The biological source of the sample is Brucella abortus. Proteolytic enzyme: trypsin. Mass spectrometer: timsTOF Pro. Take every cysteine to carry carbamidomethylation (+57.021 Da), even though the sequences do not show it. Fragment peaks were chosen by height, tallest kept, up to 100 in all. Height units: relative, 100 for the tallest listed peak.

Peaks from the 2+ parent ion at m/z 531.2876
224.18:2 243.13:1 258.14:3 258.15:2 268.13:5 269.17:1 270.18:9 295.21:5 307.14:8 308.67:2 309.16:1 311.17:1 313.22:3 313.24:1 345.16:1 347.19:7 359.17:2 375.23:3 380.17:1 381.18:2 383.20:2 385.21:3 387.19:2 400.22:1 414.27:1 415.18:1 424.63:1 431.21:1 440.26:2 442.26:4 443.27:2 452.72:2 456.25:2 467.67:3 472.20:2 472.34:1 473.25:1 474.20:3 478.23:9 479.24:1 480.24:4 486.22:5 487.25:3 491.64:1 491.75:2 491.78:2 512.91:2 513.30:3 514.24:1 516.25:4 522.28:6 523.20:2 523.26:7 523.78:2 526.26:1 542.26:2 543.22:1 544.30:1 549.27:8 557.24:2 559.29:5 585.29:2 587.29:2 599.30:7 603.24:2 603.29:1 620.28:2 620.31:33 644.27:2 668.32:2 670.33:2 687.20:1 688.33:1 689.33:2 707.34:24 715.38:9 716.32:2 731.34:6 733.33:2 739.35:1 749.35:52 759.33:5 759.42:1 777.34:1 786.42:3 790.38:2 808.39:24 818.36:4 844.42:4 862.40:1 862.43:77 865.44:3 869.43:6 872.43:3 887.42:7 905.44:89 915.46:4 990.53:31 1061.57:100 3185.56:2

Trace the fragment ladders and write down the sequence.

The precursor's neutral mass is 1060.561 Da, given m/z 531.2876 and charge 2+.

Series: y; read from: C-terminus; start: water plus a proton (19.018):
y(n) 347.19: +328.17 = an open gap
y(n) 478.23: +131.04 = M
y(n) 549.27: +71.04 = A
y(n) 620.31: +71.04 = A
y(n) 749.35: +129.04 = E
y(n) 862.43: +113.08 = L/I
y(n) 990.53: +128.10 = K
Subtract the last y ion from the whole peptide (MH+): 71.04 = A

b ions, from the N-terminus, starting at a proton (1.007):
b(n) 313.22: +312.21 = tentatively R + R
b(n) 442.26: +129.04 = E
b(n) 513.30: +71.04 = A
b(n) 715.38: +202.08 = perhaps A + M, or T + T (order unknown)
b(n) 786.42: +71.04 = A
b(n) 915.46: +129.04 = E
Taking water and the last b ion from MH+ leaves 128.10 = K

The matching peptide is AKLEAAMAEK; 1060.559 Da is its calculated mass. Telling L from I takes more than these masses.

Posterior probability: 0.99
Labelled peaks: 258.14 y2-H2O+, 295.21 b3-H2O+, 313.22 b3+, 345.16 internal AAMA, 347.19 y3+, 385.21 b8-NH3++, 414.27 a4+, 442.26 b4+, 478.23 y4+, 487.25 y9-NH3++, 513.30 b5+, 522.28 precursor-H2O++, 549.27 y5+, 620.31 y6+, 715.38 b7+, 731.34 y7-H2O+, 749.35 y7+, 786.42 b8+, 844.42 y8-H2O+, 862.43 y8+, 915.46 b9+, 990.53 y9+, 1061.57 precursor+